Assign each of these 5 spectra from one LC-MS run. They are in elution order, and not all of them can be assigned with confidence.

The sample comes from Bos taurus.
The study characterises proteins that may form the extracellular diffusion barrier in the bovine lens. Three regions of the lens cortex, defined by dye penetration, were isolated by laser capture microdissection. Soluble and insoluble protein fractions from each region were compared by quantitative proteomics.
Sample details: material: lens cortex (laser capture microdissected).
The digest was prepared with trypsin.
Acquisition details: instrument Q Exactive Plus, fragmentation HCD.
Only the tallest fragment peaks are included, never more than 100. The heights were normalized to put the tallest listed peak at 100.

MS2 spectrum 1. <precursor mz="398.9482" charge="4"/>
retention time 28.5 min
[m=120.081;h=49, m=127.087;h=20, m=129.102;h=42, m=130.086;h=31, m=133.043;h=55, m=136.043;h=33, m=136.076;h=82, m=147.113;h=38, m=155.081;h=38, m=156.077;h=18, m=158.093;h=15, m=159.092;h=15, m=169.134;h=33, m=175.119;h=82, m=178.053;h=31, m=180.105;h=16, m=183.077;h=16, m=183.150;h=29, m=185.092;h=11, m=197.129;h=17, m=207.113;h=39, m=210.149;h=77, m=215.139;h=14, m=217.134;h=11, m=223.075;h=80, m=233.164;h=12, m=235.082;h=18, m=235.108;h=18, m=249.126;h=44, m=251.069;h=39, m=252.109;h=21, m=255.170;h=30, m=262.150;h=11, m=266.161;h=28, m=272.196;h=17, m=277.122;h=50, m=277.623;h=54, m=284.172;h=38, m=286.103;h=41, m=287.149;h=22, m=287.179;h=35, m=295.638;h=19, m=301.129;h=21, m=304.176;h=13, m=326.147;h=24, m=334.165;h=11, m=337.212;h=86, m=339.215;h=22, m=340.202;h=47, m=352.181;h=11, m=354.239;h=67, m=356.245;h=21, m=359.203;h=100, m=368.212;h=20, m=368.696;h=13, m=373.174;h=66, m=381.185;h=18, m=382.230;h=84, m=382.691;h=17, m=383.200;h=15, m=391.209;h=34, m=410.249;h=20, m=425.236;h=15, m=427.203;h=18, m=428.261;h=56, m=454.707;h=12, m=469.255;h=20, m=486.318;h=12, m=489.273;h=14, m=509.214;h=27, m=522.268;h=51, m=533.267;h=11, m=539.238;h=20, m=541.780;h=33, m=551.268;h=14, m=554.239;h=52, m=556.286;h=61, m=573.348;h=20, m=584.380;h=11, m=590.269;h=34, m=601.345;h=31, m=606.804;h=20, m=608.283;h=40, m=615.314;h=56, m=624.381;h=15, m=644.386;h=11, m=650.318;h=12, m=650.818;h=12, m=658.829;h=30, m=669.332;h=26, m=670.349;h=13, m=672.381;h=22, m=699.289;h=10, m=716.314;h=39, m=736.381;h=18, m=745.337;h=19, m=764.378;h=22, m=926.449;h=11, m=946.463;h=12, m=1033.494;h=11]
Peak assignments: 147.11 -> y1 +K | 284.17 -> y2 +H | 469.26 -> y4 +AN | 556.29 -> y5 +S | 716.31 -> y6 +C[+57.0215] | 926.45 -> y8 +PI | 541.78 -> y9++ +R | 615.31 -> y10++ +F | 658.83 -> y11++ +S | 277.12 -> b2 +LM[+31.9898] | 334.17 -> b5++ +SFR | 764.38 -> b6 +P | 382.69 -> b6++ | 129.10 -> y1-H2O | 130.09 -> y1-NH3 | 266.16 -> y2-H2O | 381.19 -> y3-NH3 | 699.29 -> y6-NH3 | 533.27 -> y9-NH3++ | 606.80 -> y10-NH3++ | 650.32 -> y11-NH3++ | 249.13 -> a2 | 736.38 -> a6 | 391.21 -> int(SFR) | 554.24 -> int(M[+31.9898]SFR) | 120.08 -> immonium F | 133.04 -> immonium C(cam) | 650.82 -> y11-NH3++ isotope
Interpretation: LM[+31.9898]SFRPIC[+57.0215]SANHK
P(correct): 90%
Competing matches: none found

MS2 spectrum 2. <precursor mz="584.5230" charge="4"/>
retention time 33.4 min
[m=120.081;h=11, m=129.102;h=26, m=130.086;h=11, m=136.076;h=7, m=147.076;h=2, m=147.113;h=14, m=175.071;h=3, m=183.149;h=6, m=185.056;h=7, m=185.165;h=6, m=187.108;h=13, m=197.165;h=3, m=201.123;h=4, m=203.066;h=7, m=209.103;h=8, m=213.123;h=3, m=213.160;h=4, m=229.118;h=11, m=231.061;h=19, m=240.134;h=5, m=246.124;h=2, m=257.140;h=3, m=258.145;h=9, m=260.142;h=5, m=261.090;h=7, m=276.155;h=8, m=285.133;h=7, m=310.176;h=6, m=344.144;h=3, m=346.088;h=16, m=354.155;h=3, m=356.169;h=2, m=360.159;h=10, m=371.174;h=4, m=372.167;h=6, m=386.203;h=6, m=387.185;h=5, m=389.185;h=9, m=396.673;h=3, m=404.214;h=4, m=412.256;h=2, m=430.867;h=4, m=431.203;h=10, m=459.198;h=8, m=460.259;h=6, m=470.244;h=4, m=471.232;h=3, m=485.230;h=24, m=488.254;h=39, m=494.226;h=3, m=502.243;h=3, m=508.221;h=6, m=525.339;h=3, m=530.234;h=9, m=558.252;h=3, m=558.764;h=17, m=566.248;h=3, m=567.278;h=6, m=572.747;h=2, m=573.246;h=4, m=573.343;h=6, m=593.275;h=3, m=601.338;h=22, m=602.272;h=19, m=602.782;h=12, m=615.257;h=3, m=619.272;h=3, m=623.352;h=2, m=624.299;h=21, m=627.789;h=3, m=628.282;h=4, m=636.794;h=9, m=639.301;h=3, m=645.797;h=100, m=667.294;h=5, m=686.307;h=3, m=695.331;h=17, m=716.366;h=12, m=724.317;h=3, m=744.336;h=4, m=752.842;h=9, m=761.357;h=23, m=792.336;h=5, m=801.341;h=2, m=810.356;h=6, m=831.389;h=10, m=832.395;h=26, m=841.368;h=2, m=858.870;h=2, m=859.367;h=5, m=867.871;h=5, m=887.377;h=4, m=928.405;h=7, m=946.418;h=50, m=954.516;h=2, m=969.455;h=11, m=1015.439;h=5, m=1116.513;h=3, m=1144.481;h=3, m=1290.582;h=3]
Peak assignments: 147.11 -> y1 +K | 276.16 -> y2 +E | 404.21 -> y3 +Q | 567.28 -> y4 +Y | 624.30 -> y5 +G | 761.36 -> y6 +H | 832.40 -> y7 +A | 969.46 -> y8 +H | 485.23 -> y8++ | 1116.51 -> y9 +F | 558.76 -> y9++ | 1290.58 -> y11 +SS | 645.80 -> y11++ | 430.87 -> y11+++ | 695.33 -> y12++ +V | 752.84 -> y13++ +D | 810.36 -> y14++ +D | 867.87 -> y15++ +D | 260.14 -> b2 +KM | 389.19 -> b3 +E | 488.25 -> b4 +V | 601.34 -> b5 +I | 716.37 -> b6 +D | 831.39 -> b7 +D | 946.42 -> b8 +D | 129.10 -> y1-H2O | 130.09 -> y1-NH3 | 258.15 -> y2-H2O | 386.20 -> y3-H2O | 387.19 -> y3-NH3 | 744.34 -> y6-NH3 | 593.28 -> y10-H2O++ | 636.79 -> y11-H2O++ | 858.87 -> y15-H2O++ | 371.17 -> b3-H2O | 470.24 -> b4-H2O | 471.23 -> b4-NH3 | 928.41 -> b8-H2O | 558.25 -> b10-NH3++ | 460.26 -> a4 | 573.34 -> a5 | 147.08 -> int(SS-CO) | 175.07 -> int(SS) | 185.17 -> int(VI-CO) | 187.11 -> int(VS) | 201.12 -> int(EV-CO) | 203.07 -> int(DD-CO) | 209.10 -> int(HA) | 213.16 -> int(VI) | 229.12 -> int(EV) | 231.06 -> int(DD) | 257.14 -> int(FH-CO) | 261.09 -> int(ME) | 285.13 -> int(FH) | 344.14 -> int(IDD) | 346.09 -> int(DDD) | 354.16 -> int(SFH-H2O) | 356.17 -> int(FHA) | 360.16 -> int(MEV) | 372.17 -> int(SFH) | 459.20 -> int(SSFH) | 120.08 -> immonium F | 136.08 -> immonium Y
Interpretation: KMEVIDDDVSSFHAHGYQEK
P(correct): 75%
Competing matches: none found

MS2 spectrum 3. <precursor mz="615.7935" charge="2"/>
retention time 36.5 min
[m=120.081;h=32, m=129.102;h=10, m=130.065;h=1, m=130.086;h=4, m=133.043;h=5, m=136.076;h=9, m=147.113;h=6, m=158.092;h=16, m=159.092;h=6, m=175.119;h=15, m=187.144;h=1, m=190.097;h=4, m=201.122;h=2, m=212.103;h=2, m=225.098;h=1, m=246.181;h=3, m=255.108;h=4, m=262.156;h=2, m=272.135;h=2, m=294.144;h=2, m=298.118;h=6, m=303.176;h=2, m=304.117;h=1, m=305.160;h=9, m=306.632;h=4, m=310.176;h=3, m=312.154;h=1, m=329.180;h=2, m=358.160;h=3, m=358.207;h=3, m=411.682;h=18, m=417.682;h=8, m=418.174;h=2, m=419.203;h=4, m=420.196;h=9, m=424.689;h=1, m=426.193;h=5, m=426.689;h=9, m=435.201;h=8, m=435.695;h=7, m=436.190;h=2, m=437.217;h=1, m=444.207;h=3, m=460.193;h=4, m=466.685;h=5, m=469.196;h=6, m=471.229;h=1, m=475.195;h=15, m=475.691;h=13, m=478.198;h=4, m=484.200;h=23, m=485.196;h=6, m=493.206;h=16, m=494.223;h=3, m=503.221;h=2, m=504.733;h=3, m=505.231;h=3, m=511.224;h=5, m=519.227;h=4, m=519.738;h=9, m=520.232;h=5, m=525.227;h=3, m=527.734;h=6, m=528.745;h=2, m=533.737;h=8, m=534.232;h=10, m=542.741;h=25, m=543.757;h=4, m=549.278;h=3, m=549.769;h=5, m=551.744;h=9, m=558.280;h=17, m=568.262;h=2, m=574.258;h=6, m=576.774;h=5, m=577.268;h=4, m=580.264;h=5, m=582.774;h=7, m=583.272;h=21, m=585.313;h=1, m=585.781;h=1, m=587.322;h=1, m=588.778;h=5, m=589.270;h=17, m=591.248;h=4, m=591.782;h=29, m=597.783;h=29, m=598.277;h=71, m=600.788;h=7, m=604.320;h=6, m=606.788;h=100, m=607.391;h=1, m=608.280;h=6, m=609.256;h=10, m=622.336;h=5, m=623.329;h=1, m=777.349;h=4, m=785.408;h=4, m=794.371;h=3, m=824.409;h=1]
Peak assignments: 147.11 -> y1 +K | 246.18 -> y2 +V | 558.28 -> y9++ | 272.14 -> b2 +DR | 419.20 -> b3 +F | 493.21 -> b8++ | 542.74 -> b9++ +V | 129.10 -> y1-H2O | 130.09 -> y1-NH3 | 494.22 -> y4-H2O | 609.26 -> y5-NH3 | 794.37 -> y7-H2O | 471.23 -> y8-H2O++ | 549.28 -> y9-H2O++ | 549.77 -> y9-NH3++ | 255.11 -> b2-NH3 | 484.20 -> b8-H2O++ | 533.74 -> b9-H2O++ | 534.23 -> b9-NH3++ | 606.79 -> precursor-H2O++ | 120.08 -> immonium F
Interpretation: DRFSVNLDVK and a calcium ion in place of two protons (+37.947 Da), position not fixed by the fragments
P(correct): 90%
Competing matches: none found

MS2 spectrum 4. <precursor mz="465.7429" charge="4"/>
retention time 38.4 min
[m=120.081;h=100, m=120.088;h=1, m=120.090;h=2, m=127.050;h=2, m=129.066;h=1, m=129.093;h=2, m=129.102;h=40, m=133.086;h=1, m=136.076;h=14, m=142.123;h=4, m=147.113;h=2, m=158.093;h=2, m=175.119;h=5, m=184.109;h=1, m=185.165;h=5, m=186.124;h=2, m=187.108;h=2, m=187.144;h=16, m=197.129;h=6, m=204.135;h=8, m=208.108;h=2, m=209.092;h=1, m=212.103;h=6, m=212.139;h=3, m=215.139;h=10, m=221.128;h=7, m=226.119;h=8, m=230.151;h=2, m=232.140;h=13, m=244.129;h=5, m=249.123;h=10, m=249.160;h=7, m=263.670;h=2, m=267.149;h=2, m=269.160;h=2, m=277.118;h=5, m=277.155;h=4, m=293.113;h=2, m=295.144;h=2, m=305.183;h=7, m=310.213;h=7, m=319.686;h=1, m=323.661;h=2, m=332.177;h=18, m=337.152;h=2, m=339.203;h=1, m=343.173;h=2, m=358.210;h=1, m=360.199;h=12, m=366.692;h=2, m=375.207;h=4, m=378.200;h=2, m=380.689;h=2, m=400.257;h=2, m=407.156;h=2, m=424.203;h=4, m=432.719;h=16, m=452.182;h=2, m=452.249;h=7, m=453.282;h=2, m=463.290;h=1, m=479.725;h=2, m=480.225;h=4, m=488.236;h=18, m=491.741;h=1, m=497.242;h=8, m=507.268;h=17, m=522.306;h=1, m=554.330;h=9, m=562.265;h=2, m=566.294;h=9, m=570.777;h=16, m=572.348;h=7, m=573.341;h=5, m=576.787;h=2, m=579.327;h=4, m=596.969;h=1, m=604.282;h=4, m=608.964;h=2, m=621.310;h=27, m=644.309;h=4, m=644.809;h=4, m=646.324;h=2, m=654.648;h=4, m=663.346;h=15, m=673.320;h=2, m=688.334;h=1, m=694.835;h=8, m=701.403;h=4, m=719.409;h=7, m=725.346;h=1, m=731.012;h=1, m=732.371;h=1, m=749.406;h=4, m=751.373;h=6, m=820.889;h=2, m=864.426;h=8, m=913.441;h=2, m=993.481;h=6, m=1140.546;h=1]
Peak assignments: 175.12 -> y1 +R | 232.14 -> y2 +G | 360.20 -> y3 +Q | 507.27 -> y4 +F | 621.31 -> y5 +N | 749.41 -> y6 +K | 375.21 -> y6++ | 864.43 -> y7 +D | 432.72 -> y7++ | 993.48 -> y8 +E | 497.24 -> y8++ | 1140.55 -> y9 +F | 570.78 -> y9++ | 644.31 -> y10++ +F | 694.84 -> y11++ +T | 751.37 -> y12++ +I | 129.07 -> b2 +AG | 358.21 -> b4 +TK | 572.35 -> b6 +IT | 719.41 -> b7 +F | 158.09 -> y1-NH3 | 343.17 -> y3-NH3 | 604.28 -> y5-NH3 | 732.37 -> y6-NH3 | 366.69 -> y6-NH3++ | 424.20 -> y7-NH3++ | 488.24 -> y8-H2O++ | 562.27 -> y9-NH3++ | 212.10 -> b3-H2O | 453.28 -> b5-H2O | 554.33 -> b6-H2O | 701.40 -> b7-H2O | 187.14 -> int(IT-CO) | 197.13 -> int(IT-H2O) | 212.14 -> int(TK-H2O) | 215.14 -> int(IT) | 221.13 -> int(TF-CO) | 230.15 -> int(TK) | 244.13 -> int(DK) | 249.12 -> int(TF) | 267.15 -> int(FF-CO) | 277.12 -> int(FE) | 295.14 -> int(FF) | 400.26 -> int(GTKI) | 120.08 -> immonium F | 644.81 -> y10++ isotope
Interpretation: AGTKITFFEDKNFQGR isolated at M+1
P(correct): 99%
Competing matches: none found

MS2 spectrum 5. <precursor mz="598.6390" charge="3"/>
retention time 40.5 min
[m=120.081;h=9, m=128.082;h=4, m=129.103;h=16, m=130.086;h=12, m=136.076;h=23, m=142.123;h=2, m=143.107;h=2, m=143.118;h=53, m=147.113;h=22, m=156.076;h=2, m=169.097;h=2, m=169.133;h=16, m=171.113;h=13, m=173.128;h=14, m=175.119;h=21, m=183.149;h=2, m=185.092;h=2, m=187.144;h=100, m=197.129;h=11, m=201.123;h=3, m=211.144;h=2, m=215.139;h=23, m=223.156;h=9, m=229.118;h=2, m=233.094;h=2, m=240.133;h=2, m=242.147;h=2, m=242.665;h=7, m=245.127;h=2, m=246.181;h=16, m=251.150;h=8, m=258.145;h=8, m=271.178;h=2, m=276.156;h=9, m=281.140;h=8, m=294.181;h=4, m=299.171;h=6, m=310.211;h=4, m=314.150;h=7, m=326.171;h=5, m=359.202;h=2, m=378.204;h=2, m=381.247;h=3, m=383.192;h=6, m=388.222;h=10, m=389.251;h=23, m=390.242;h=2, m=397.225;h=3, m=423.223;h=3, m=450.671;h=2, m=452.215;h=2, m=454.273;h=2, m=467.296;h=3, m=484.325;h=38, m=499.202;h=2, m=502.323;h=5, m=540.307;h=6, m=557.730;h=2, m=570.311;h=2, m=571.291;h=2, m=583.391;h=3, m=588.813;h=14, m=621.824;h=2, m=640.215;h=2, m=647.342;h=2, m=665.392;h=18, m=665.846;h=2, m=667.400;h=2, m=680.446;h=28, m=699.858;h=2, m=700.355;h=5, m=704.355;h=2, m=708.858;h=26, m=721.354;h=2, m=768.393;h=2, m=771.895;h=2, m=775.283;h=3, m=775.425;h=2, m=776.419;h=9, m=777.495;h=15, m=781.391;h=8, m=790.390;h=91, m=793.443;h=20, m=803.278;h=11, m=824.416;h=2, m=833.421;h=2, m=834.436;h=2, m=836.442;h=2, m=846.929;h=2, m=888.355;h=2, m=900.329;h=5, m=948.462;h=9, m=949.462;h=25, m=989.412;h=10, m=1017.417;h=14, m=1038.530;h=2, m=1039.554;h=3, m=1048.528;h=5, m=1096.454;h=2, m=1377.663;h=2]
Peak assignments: 175.12 -> y1 +R | 484.33 -> y4 +PLV | 242.67 -> y4++ | 583.39 -> y5 +V | 680.45 -> y6 +P | 777.50 -> y7 +P | 389.25 -> y7++ | 621.82 -> y11++ | 708.86 -> y13++ +SS | 790.39 -> y14++ +Y | 846.93 -> y15++ +L | 215.14 -> b2 +TL | 378.20 -> b3 +Y | 1017.42 -> b9 | 467.30 -> y4-NH3 | 699.86 -> y13-H2O++ | 781.39 -> y14-H2O++ | 197.13 -> b2-H2O | 1096.45 -> b10-H2O | 187.14 -> a2 | 989.41 -> a9 | 183.15 -> int(PL-CO) | 211.14 -> int(PL) | 294.18 -> int(PPV) | 310.21 -> int(VPL) | 423.22 -> int(EPPV) | 136.08 -> immonium Y
Interpretation: TLYSSAENEPPVPLVR + a sodium ion in place of a proton (+21.982 Da) (site open)
P(correct): 90%
Competing matches: none found